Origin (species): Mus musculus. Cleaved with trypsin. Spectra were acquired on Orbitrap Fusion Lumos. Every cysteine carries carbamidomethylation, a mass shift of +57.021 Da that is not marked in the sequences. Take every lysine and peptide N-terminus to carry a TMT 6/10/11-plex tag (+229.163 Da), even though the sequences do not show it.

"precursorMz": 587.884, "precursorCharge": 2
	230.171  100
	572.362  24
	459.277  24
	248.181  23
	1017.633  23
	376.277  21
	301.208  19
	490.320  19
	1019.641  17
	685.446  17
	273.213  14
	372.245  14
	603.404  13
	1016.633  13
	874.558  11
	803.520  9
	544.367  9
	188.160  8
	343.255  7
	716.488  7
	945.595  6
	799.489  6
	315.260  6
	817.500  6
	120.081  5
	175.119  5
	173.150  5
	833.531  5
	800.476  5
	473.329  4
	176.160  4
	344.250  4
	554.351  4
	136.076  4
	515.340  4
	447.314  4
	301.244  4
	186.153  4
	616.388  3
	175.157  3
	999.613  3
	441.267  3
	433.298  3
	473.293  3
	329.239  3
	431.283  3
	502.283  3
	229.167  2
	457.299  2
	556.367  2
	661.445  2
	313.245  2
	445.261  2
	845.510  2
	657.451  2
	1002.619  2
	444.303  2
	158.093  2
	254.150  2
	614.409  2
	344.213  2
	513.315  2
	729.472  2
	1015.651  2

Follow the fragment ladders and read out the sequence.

The precursor at m/z 587.884, charge 2+, has a neutral mass of 1173.753 Da.

y series | from C-terminus | start H2O + H+ (19.018):
y1 376.277: +357.259 = K(+229.16)
y2 490.320: +114.043 = N
y3 603.404: +113.084 = L/I
y4 716.488: +113.084 = L/I
y5 803.520: +87.032 = S
y6 874.558: +71.038 = A
Whole peptide (MH+) minus the last y ion: 300.20 = A with the terminal +229.16

b ladder as read from the N-terminus, with a proton (1.007) as the base:
b1 301.208: +300.201 = A with the terminal +229.16
b2 372.245: +71.037 = A
b3 459.277: +87.032 = S
b4 572.362: +113.085 = L/I
b5 685.446: +113.084 = L/I
b6 799.489: +114.043 = N
How far from the last b ion to MH+ minus water? 357.26 = K(+229.16)

The assignment is AASLLNK, and calculation gives its mass as 1173.749 Da. The mass differences alone cannot distinguish L from I.

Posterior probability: 99%
Peaks accounted for: 230.171 -> whole tag; 572.362 -> b4; 459.277 -> b3; 376.277 -> y1; 301.208 -> b1; 490.320 -> y2; 685.446 -> b5; 273.213 -> a1; 372.245 -> b2; 603.404 -> y3; 874.558 -> y6; 803.520 -> y5; 544.367 -> a4; 716.488 -> y4; 799.489 -> b6; 344.250 -> a2; 554.351 -> b4-H2O; 441.267 -> b3-H2O; 473.293 -> y2-NH3; 431.283 -> a3; 657.451 -> a5